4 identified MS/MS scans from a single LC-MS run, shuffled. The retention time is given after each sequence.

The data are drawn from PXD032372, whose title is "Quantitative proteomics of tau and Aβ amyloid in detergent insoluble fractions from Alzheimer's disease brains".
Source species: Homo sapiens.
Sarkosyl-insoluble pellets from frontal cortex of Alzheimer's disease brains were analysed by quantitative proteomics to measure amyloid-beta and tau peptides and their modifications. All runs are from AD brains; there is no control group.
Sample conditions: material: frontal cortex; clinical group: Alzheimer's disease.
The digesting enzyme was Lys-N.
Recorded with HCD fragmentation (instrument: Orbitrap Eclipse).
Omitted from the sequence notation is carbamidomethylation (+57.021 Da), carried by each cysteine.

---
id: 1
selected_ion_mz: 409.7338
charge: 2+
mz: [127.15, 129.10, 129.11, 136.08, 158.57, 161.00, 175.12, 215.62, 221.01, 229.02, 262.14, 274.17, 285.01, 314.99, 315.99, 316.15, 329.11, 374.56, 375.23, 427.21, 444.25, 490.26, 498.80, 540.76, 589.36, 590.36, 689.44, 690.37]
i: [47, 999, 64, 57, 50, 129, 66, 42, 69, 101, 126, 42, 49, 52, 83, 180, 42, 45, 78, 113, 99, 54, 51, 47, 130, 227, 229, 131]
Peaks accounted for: 262.14 = y2; 375.23 = y3; 490.26 = y4; 690.37 = y6; 444.25 = b4
Possible peptides:
  KSIDLKD - 0.98
Eluted at 21.2 min

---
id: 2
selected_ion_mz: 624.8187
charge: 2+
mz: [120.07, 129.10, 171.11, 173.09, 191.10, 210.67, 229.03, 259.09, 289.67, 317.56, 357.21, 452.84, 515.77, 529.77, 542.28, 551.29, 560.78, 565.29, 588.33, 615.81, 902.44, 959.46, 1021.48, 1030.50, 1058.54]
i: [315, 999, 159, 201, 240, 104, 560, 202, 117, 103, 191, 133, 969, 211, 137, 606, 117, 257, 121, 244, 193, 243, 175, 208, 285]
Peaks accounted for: 120.07 = y1; 191.10 = y2; 357.21 = b3; 959.46 = b8; 1058.54 = b9; 529.77 = b9^2; 565.29 = b10^2; 173.09 = y2-18; 615.81 = precursor-18^2
Possible peptides:
  KVEEKSEEVAT - 0.99
Eluted at 19.0 min

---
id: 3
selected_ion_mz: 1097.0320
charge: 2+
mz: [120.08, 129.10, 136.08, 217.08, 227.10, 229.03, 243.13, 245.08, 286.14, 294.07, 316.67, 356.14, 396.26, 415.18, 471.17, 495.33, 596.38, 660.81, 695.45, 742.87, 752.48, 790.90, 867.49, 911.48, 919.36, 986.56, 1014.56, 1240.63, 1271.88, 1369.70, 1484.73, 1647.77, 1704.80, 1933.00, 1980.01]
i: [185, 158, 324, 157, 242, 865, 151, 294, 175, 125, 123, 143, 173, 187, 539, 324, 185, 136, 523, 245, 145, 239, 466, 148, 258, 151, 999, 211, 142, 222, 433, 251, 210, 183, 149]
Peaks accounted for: 396.26 = b4; 495.33 = b5; 596.38 = b6; 695.45 = b7; 752.48 = b8; 867.49 = b9; 1014.56 = b10; 1369.70 = b13; 1484.73 = b14; 742.87 = b14^2; 1647.77 = b15; 1704.80 = b16; 243.13 = y2-18; 986.56 = a10; 217.08 = ED-28 internal; 227.10 = PE internal; 245.08 = ED internal; 286.14 = GLD internal; 356.14 = PEE internal; 415.18 = GLDE internal; 471.17 = PEED internal; 120.08 = imm. F; 136.08 = imm. Y
Possible peptides:
  KPAVVTVGDFPEEDYGLDEI - 0.99
Eluted at 98.6 min

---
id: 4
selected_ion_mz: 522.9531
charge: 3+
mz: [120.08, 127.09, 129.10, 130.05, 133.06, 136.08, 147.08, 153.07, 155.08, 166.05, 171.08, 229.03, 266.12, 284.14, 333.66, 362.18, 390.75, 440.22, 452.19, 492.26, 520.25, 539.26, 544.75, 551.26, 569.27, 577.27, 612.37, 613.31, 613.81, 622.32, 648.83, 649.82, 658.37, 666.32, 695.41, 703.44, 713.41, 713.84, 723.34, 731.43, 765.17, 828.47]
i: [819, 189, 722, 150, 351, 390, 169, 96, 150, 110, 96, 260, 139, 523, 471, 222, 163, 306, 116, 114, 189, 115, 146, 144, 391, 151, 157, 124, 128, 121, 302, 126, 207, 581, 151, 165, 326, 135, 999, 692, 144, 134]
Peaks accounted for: 147.08 = y1; 284.14 = y2; 440.22 = y4; 569.27 = y5; 666.32 = y6; 333.66 = y6^2; 723.34 = y7; 362.18 = y7^2; 731.43 = b7; 130.05 = y1-17; 266.12 = y2-18; 612.37 = b6-18; 703.44 = a7; 127.09 = GP-28 internal; 155.08 = GP internal; 520.25 = PEGVH internal
Possible peptides:
  KILSTSTIGPEGVHQ - 0.99
Eluted at 46.9 min